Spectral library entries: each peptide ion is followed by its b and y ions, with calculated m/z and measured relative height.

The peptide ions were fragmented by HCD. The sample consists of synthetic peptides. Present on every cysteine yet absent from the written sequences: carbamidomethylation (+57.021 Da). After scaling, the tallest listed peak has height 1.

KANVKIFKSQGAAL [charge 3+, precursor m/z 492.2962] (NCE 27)
132.102 = 0.68 y1
200.139 = 0.03 b2
203.139 = 0.45 y2
271.176 = 0.02 b5²⁺
314.182 = 0.02 b3
327.719 = 0.04 b6²⁺
401.253 = 0.03 b7²⁺
413.251 = 0.10 b4
459.256 = 0.02 y5
465.300 = 0.03 b8²⁺
467.771 = 0.02 y9²⁺
508.816 = 0.02 b9²⁺
541.346 = 0.09 b5
546.288 = 0.02 y6
572.846 = 0.09 b10²⁺
581.353 = 0.02 y11²⁺
601.356 = 0.06 b11²⁺
636.875 = 0.71 b12²⁺
654.430 = 0.05 b6
672.393 = 1.00 b13²⁺
673.893 = 0.13 y13²⁺
674.383 = 0.11 y7
801.498 = 0.03 b7
821.452 = 0.07 y8
929.593 = 0.02 b8
934.536 = 0.03 y9

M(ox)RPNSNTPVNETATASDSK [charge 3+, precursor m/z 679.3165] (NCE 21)
234.145 = 0.01 y2
349.172 = 0.01 y3
358.661 = 0.01 b6²⁺
409.185 = 0.05 b7²⁺
436.204 = 0.01 y4
457.711 = 0.01 b8²⁺
507.241 = 0.02 y5
507.245 = 0.02 b9²⁺
512.233 = 0.01 y10²⁺
564.267 = 0.02 b10²⁺
602.271 = 0.01 b5
608.289 = 0.02 y6
610.294 = 0.09 y12²⁺
628.788 = 0.03 b11²⁺
660.818 = 0.01 y13²⁺
679.312 = 1.00 b12²⁺
679.326 = 1.00 y7
714.830 = 0.01 b13²⁺
716.314 = 0.01 b6
780.373 = 0.03 y8
817.362 = 0.06 b7
818.376 = 0.02 y16²⁺
909.416 = 0.02 y9
1013.483 = 0.01 b9
1023.459 = 0.04 y10
1122.527 = 0.01 y11
1219.580 = 0.03 y12

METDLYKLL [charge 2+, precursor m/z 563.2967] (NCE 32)
132.102 = 0.31 y1
245.186 = 0.42 y2
261.090 = 0.31 b2
362.138 = 0.05 b3
373.281 = 0.15 y3
536.344 = 0.07 y4
590.249 = 0.04 b5
764.455 = 0.05 y6
865.503 = 0.18 y7
881.407 = 1.00 b7
994.491 = 0.16 b8

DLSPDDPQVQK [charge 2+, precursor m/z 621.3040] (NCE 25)
147.113 = 0.04 y1
229.118 = 0.35 b2
275.171 = 0.05 y2
316.150 = 0.23 b3
374.240 = 0.02 y3
415.206 = 0.01 y7²⁺
463.733 = 1.00 y8²⁺
502.298 = 0.01 y4
507.249 = 0.70 y9²⁺
528.230 = 0.01 b5
599.351 = 0.21 y5
643.257 = 0.01 b6
714.378 = 0.07 y6
829.405 = 0.08 y7
868.368 = 0.01 b8
926.458 = 0.66 y8
967.437 = 0.03 b9
1013.490 = 0.22 y9
1095.495 = 0.01 b10

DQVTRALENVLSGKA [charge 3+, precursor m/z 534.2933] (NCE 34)
218.150 = 0.17 y2
238.147 = 0.05 y5²⁺
244.093 = 1.00 b2
275.171 = 0.25 y3
287.682 = 0.02 y6²⁺
300.659 = 0.06 b5²⁺
336.177 = 0.08 b6²⁺
343.161 = 0.11 b3
344.703 = 0.01 y7²⁺
362.203 = 0.64 y4
392.719 = 0.04 b7²⁺
444.209 = 0.01 b4
457.241 = 0.05 b8²⁺
475.287 = 0.74 y5
514.262 = 0.10 b9²⁺
563.796 = 0.07 b10²⁺
574.356 = 0.11 y6
579.336 = 0.05 y11²⁺
600.310 = 0.05 b5
629.859 = 0.52 y12²⁺
679.394 = 0.99 y13²⁺
688.399 = 0.14 y7
743.423 = 0.01 y14²⁺
784.431 = 0.19 b7
817.441 = 0.07 y8
913.474 = 0.12 b8
930.525 = 0.01 y9
1001.563 = 0.01 y10
1027.517 = 0.18 b9
1126.585 = 0.04 b10

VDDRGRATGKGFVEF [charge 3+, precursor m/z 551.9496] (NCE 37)
166.086 = 1.00 y1
215.103 = 0.05 b2
295.129 = 0.04 y2
330.130 = 0.02 b3
350.180 = 0.04 b6²⁺
385.699 = 0.02 b7²⁺
464.733 = 0.08 b9²⁺
486.231 = 0.02 b4
528.781 = 0.16 b10²⁺
557.292 = 0.30 b11²⁺
584.809 = 0.05 y11²⁺
630.826 = 0.61 b12²⁺
680.360 = 0.26 b13²⁺
744.881 = 0.24 b14²⁺
928.460 = 0.03 b9